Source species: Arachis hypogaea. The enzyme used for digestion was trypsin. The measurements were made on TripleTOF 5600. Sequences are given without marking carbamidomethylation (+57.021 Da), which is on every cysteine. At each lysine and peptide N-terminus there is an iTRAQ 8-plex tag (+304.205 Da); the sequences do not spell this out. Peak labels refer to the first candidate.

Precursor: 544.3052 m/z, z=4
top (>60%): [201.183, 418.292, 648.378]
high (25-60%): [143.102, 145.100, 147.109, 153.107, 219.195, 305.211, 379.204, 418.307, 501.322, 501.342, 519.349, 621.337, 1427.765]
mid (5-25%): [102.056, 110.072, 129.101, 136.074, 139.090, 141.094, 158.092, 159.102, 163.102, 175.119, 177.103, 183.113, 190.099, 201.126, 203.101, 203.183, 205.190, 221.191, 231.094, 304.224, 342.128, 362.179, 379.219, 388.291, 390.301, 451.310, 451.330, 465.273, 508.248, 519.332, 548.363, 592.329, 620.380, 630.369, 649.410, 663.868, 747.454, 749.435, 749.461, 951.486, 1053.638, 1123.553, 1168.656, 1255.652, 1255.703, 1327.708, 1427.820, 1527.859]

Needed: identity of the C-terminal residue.
Arginine, R.

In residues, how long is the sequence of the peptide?
14 residues long.

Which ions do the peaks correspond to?
102.056: immonium E, 158.092: y1-17, 175.119: y1, 305.211: intact tag, 362.179: y3-17, 379.204: y3, 390.301: a1, 418.292: b1, 501.342: b2-18, 508.248: y4, 519.349: b2, 621.337: y5, 630.369: b3-18, 648.378: b3, 663.868: y9^2, 747.454: b4, 1053.638: y6, 1168.656: y7, 1255.703: y8, 1427.765: y10

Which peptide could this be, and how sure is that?
LTEVTASDKLEGFR, near certain, 99%

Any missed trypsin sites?
Uncut after K9; total 1.

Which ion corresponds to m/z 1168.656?
m/z 1168.656, ion y7, the last 7 residues (DKLEGFR), charge 1+.

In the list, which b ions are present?
b1, b2, b3 and b4.

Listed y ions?
y1, y3, y4, y5, y6, y7, y8, y9 and y10.